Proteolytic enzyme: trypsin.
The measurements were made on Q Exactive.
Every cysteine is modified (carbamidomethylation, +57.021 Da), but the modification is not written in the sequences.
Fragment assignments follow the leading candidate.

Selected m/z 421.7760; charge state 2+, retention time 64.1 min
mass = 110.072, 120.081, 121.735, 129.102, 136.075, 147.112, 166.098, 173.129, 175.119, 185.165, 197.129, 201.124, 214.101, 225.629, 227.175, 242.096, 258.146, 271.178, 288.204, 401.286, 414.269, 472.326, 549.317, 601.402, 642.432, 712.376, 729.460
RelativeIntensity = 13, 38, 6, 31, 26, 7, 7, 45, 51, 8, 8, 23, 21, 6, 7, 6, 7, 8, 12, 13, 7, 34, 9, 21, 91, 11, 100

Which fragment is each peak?
175.119 y1+; 288.204 y2+; 401.286 y3+; 472.326 y4+; 642.432 y6+; 729.460 y7+; 201.124 b2+; 258.146 b3+; 271.178 y2-NH3+; 173.129 a2+; 227.175 int. II

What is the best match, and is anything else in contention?
LSGLAIIR, 0.99

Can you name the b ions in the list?
b2 and b3.

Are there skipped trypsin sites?
There are none.